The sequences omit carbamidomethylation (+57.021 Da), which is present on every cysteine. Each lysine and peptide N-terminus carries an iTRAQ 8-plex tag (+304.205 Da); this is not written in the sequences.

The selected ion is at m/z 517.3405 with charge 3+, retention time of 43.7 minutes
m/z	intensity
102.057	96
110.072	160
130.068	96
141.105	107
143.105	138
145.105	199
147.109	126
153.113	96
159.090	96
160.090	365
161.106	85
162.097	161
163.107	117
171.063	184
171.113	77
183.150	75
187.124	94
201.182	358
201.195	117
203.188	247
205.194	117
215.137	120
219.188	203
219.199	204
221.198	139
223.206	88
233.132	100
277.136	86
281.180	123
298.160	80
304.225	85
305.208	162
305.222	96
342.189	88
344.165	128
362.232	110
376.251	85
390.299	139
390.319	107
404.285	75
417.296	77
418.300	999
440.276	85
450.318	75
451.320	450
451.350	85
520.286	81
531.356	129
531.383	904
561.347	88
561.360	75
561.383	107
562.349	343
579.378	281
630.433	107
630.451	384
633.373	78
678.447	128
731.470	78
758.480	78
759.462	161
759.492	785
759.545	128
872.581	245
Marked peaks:
451.320 y1 +K
579.378 y2 +Q
678.447 y3 +V
418.300 b1 +L
531.383 b2 +L
630.451 b3 +V
759.492 b4 +E
872.581 b5 +L
562.349 y2-NH3
390.299 a1
102.057 immonium E
Candidate peptides:
1. LLVELVQK	99%
Formula: C58[13C]14H128N16[15N]2O18
Mass error: -4.4 ppm
Share of listed intensity explained: 42%
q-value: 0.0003
Protein match: DnaJ homolog subfamily C member 1 (Dnajc1, Q61712)
Protein positions: 539-546
Species: Mus musculus
Precursor neutral mass: 1549.000 Da
Order taken from the database: none

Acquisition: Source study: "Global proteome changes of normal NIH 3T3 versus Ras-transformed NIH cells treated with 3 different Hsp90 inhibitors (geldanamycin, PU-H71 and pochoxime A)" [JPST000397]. The analysed material came from Mus musculus. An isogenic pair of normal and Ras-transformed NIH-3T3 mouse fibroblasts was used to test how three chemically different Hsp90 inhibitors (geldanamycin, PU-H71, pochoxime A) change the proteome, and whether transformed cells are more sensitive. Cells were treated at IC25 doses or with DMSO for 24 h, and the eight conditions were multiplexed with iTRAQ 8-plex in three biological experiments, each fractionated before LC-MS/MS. Cell pellets after 24 h inhibitor or DMSO treatment; tryptic digestion, iTRAQ 8-plex labelling, peptide fractionation, LC-MS/MS on TripleTOF 5600, quantification with ProteinPilot. Recorded for this sample: material: cultured fibroblast cells; time: 24 h treatment; medium: DMEM with 10% fetal bovine serum; mixed in run: normal NIH-3T3 and Ras-transformed NIH-3T3 cells treated with vehicle (DMSO), geldanamycin, PU-H71 or pochoxime A. Protein cleavage by trypsin. Mass spectrometer: TripleTOF 5600.